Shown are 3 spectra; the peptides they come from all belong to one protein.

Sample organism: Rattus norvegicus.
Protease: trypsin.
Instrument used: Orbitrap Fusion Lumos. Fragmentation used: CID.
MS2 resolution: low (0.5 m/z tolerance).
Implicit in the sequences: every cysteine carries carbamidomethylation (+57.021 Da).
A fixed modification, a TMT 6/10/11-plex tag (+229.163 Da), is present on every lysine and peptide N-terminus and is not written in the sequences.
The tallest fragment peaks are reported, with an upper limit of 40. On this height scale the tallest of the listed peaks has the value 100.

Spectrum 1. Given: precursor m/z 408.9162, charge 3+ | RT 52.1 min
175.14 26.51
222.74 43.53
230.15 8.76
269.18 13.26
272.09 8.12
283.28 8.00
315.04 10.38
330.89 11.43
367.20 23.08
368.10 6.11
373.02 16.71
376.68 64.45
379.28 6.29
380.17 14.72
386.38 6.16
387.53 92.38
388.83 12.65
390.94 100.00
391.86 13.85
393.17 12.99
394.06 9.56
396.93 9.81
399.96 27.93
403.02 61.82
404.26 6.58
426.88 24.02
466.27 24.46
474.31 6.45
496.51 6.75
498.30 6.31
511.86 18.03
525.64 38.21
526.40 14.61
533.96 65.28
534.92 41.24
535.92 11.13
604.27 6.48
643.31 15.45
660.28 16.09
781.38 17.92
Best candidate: HVVSEIRR, 0.99
Ion assignments: 390.94 -> b5++ | 403.02 -> parent-H2O+++ | 222.74 -> y3++ | 525.64 -> b7++ | 175.14 -> y1 | 466.27 -> b2 | 367.20 -> b1 | 781.38 -> b5 | 660.28 -> y5 | 643.31 -> y5-NH3 | 380.17 -> y6++ | 330.89 -> y5++ | 283.28 -> b3++ | 368.10 -> b1 iso1

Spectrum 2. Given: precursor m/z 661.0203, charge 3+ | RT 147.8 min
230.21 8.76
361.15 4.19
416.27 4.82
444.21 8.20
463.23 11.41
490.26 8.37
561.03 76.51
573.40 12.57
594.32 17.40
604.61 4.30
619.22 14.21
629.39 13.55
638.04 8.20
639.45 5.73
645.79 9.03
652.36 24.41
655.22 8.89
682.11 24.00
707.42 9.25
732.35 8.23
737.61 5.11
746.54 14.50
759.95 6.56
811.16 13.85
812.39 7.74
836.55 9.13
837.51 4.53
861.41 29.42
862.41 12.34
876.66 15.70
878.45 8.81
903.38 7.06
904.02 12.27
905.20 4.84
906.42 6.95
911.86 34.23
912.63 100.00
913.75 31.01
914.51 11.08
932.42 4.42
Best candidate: MEELEAGRELMSK, 0.99
Ion assignments: 561.03 -> y8++ | 861.41 -> b5 | 682.11 -> y10++ | 594.32 -> y3 | 746.54 -> y11++ | 619.22 -> b3 | 811.16 -> y12++ | 573.40 -> b8++ | 862.41 -> b5 iso1 | 463.23 -> y2 | 707.42 -> y4 | 836.55 -> y5 | 655.22 -> parent-H2O+++ | 490.26 -> b2 | 732.35 -> b4 | 638.04 -> b9++ | 759.95 -> b11++ | 737.61 -> y11-H2O++ | 837.51 -> y5 iso1 | 932.42 -> b6 | 361.15 -> b1

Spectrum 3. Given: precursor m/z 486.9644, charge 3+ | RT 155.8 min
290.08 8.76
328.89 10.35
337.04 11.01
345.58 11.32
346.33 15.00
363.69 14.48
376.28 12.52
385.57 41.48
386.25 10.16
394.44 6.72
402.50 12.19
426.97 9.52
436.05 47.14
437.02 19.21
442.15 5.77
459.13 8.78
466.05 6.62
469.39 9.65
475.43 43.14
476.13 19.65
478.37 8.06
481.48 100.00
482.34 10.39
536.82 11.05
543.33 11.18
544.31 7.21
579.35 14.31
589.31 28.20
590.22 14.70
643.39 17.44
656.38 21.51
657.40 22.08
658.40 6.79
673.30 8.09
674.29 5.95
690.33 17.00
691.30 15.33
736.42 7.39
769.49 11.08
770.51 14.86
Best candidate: LTVLITNSNVR, 0.99
Ion assignments: 436.05 -> b6++ | 475.43 -> y4 | 385.57 -> b5++ | 589.31 -> y5 | 656.38 -> b4 | 690.33 -> y6 | 590.22 -> y5 iso1 | 376.28 -> b5-H2O++ | 402.50 -> y7++ | 345.58 -> y6++ | 543.33 -> b3 | 769.49 -> b5 | 536.82 -> b8++ | 673.30 -> y6-NH3

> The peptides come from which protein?
Galactokinase (Galk1, A0A8I6ARU6).

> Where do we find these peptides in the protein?
LTVLITNSNVR (218-228), MEELEAGRELMSK (260-272), HVVSEIRR (280-287).

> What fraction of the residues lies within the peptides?
The sequence coverage is 32 of 441 residues, equal to 7%.